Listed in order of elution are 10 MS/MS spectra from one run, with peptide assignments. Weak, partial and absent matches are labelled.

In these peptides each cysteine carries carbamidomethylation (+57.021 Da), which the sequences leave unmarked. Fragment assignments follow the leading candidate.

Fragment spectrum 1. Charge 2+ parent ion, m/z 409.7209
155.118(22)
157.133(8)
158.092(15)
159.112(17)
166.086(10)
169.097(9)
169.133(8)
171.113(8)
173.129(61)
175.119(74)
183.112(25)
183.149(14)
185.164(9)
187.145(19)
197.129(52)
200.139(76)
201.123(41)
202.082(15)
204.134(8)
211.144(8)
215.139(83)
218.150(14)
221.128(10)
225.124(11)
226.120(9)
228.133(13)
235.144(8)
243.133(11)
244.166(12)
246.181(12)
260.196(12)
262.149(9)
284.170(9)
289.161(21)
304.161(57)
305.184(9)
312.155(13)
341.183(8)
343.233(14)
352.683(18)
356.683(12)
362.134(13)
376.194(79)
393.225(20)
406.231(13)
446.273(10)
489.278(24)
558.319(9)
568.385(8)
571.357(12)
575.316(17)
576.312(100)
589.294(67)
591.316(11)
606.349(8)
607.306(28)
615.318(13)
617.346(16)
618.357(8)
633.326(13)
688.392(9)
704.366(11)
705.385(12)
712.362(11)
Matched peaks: 175.119 [y1] | 289.161 [y3] | 376.194 [y4] | 489.278 [y5] | 576.312 [y6] | 243.133 [b2] | 158.092 [y1-17] | 225.124 [b2-18] | 312.155 [b3-18] | 215.139 [a2] | 202.082 [SGG internal]
Match: EISLSGGR, 80%
Measured neutral mass: 817.427 Da

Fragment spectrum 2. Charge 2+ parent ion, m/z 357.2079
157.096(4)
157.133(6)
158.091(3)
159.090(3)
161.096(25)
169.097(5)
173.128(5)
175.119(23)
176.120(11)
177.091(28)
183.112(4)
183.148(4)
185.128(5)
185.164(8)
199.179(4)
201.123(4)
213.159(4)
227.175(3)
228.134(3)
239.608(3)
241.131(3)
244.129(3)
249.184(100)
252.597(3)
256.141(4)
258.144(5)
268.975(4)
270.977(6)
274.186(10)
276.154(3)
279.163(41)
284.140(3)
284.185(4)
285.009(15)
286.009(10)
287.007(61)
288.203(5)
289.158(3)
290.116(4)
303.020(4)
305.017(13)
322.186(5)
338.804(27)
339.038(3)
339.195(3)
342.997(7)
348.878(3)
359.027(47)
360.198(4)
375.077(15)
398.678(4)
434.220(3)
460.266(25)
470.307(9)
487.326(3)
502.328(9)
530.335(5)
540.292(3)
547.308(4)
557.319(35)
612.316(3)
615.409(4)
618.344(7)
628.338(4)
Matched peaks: none made
Match: none found
Measured neutral mass: 712.401 Da

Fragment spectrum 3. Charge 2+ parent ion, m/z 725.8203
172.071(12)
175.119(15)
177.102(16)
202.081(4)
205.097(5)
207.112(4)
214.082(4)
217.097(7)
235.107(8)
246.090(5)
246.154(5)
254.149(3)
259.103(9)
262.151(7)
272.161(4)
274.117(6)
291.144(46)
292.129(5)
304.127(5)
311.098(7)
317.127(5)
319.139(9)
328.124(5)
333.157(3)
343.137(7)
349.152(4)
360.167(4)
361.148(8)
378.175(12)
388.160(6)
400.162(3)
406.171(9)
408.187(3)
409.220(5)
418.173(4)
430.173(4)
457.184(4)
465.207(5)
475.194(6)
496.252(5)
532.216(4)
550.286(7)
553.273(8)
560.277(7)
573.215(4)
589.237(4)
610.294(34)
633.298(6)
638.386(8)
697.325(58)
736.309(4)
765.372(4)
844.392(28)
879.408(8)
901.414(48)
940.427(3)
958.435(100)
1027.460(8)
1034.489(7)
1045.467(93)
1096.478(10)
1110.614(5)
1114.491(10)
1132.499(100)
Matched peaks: none made
Match: unidentified
Measured neutral mass: 1449.626 Da

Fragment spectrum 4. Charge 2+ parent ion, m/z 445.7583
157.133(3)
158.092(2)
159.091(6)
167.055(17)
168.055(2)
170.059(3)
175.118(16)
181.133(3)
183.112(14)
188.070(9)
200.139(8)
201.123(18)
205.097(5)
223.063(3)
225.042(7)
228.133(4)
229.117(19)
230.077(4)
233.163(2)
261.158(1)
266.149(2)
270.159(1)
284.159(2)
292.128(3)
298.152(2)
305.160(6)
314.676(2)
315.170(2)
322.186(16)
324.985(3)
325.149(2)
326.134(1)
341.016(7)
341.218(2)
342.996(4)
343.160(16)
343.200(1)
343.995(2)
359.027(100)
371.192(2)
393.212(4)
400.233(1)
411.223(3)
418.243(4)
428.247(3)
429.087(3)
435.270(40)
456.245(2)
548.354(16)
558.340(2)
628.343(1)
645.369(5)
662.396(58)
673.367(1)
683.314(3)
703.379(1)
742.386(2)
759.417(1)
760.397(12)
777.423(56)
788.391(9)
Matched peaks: 175.118 [y1] | 322.186 [y2] | 435.270 [y3] | 548.354 [y4] | 662.396 [y5] | 777.423 [y6] | 229.117 [b2] | 343.160 [b3] | 456.245 [b4] | 158.092 [y1-17] | 305.160 [y2-17] | 418.243 [y3-17] | 645.369 [y5-17] | 759.417 [y6-18] | 760.397 [y6-17] | 325.149 [b3-18] | 326.134 [b3-17] | 201.123 [a2] | 428.247 [a4] | 200.139 [NI-28 internal] | 228.133 [NI internal] | 230.077 [DN internal] | 233.163 [LF-28 internal] | 261.158 [LF internal] | 341.218 [NIL internal]
Match: LDNILFR, 99%
Share of listed intensity explained: 57% | Cleavages seen: 6 of 6 | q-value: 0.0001 | Protein: Small ribosomal subunit protein uS4c (rps4, Q3C1H5) | Residues: 91-97 | Measured neutral mass: 889.502 Da

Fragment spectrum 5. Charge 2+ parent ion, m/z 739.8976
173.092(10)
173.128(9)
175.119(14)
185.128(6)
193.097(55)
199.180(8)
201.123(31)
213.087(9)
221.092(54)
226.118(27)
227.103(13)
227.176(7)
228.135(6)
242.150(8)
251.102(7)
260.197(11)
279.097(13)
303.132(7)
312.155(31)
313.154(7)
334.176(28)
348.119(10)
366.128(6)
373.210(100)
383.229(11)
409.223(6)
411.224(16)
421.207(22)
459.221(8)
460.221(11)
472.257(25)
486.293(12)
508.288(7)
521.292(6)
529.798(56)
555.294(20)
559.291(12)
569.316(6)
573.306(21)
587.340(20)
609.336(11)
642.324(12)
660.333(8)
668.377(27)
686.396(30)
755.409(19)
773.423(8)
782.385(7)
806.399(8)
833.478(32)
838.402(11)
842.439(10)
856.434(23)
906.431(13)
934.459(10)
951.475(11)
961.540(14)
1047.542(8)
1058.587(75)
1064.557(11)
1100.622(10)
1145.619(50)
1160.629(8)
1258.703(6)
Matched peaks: none made
Match: none found
Measured neutral mass: 1477.781 Da

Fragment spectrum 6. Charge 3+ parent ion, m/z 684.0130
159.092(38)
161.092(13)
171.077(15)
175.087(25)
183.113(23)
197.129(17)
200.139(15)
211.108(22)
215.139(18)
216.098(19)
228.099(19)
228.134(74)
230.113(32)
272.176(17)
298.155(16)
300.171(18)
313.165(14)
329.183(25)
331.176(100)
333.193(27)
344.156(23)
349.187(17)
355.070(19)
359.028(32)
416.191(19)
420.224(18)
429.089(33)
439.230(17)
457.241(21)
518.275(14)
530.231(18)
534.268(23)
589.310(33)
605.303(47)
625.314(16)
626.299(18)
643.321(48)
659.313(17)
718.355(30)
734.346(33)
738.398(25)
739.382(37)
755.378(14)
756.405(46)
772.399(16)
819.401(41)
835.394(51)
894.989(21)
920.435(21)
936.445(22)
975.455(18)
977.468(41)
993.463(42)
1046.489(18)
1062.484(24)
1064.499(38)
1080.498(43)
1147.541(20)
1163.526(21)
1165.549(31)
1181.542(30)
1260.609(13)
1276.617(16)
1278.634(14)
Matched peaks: none made
Match: unassigned
Measured neutral mass: 2049.017 Da

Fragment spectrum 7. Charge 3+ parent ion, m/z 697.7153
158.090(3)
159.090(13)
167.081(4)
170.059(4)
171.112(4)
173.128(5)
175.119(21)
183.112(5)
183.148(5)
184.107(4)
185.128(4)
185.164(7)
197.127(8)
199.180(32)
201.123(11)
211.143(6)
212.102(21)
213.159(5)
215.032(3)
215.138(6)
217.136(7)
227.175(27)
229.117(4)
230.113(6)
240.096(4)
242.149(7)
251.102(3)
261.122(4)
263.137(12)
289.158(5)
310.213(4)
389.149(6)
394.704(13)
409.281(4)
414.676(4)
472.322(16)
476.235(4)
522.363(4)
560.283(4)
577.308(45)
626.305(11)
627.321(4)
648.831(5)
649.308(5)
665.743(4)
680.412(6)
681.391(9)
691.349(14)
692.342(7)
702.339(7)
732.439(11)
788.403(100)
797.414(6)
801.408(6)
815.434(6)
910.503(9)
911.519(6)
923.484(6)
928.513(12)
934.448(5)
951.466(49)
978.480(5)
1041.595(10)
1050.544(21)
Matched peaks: 175.119 [y1] | 577.308 [y5] | 289.158 [y5(2+)] | 691.349 [y6] | 788.403 [y7] | 394.704 [y7(2+)] | 951.466 [y8] | 476.235 [y8(2+)] | 1050.544 [y9] | 227.175 [b2] | 928.513 [b8] | 1041.595 [b9] | 158.090 [y1-17] | 560.283 [y5-17] | 934.448 [y8-17] | 409.281 [b4-18] | 522.363 [b5-18] | 910.503 [b8-18] | 199.180 [a2] | 173.128 [LS-28 internal] | 183.112 [LS-18 internal] | 184.107 [PN-28 internal] | 185.164 [LV-28 internal] | 201.123 [LS internal] | 212.102 [PN internal] | 213.159 [LV internal] | 242.149 [QL internal] | 261.122 [YP internal] | 263.137 [VY internal] | 389.149 [MEQ internal]
Match: LILSLMEQLVYPNPAAYR, 90%
Share of listed intensity explained: 69% | Cleavages seen: 8 of 17 | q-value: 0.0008 | Measured neutral mass: 2090.124 Da

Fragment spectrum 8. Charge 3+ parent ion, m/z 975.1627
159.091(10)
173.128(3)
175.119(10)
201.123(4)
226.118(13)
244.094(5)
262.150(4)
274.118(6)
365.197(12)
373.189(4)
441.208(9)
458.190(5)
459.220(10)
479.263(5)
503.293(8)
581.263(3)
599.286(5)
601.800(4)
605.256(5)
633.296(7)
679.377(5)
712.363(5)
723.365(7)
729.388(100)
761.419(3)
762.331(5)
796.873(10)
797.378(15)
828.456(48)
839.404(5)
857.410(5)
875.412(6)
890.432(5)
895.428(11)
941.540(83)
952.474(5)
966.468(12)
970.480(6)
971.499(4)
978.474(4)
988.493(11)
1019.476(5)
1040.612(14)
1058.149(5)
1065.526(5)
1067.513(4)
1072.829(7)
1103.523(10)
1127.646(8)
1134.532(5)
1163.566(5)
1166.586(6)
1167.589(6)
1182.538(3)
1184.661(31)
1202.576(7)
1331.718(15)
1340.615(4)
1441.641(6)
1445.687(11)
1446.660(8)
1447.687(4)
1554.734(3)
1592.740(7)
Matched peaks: 175.119 [y1] | 262.150 [y2] | 503.293 [y4] | 729.388 [y6] | 365.197 [y6(2+)] | 828.456 [y7] | 941.540 [y8] | 1040.612 [y9] | 1127.646 [y10] | 1184.661 [y11] | 1331.718 [y12] | 459.220 [b6] | 762.331 [b9] | 875.412 [b10] | 988.493 [b11] | 1103.523 [b12] | 1592.740 [b16] | 712.363 [y6-17] | 441.208 [b6-18] | 970.480 [b11-18] | 244.094 [EN internal] | 458.190 [DVEN internal]
Match: AGGSSVSTDLIDVENFFGSVIVPELQSR, 99%
Share of listed intensity explained: 62% | Cleavages seen: 15 of 27 | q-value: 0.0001 | Protein: Exportin-2 (LOC107778826, A0A1S3YR11) | Residues: 456-483 | Measured neutral mass: 2922.466 Da

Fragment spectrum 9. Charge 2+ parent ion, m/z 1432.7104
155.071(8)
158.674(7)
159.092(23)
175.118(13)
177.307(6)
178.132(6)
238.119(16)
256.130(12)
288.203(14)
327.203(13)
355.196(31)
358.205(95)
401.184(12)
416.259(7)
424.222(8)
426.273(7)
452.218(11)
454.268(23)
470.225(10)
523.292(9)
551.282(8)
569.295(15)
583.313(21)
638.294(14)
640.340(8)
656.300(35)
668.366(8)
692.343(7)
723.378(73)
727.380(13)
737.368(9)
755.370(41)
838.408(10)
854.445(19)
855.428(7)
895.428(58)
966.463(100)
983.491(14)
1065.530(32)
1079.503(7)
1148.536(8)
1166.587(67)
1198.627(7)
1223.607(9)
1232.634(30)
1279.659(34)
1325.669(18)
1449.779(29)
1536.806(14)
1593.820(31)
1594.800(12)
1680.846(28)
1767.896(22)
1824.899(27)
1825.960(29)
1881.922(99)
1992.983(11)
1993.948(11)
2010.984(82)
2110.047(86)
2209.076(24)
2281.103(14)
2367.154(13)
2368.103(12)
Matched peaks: none made
Match: no confident match
Measured neutral mass: 2863.406 Da

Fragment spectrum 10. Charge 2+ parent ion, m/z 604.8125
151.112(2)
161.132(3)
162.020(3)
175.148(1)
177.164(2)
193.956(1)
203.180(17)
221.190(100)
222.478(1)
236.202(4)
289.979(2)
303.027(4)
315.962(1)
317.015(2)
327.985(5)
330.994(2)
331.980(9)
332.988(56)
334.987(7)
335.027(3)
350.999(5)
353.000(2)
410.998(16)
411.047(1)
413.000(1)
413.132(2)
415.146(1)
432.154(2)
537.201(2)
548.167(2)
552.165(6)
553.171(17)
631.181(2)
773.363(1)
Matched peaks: none made
Match: none found
Measured neutral mass: 1207.610 Da

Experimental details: This one is from Nicotiana benthamiana. Proteins were digested with trypsin. Acquisition details: instrument Q Exactive, fragmentation HCD.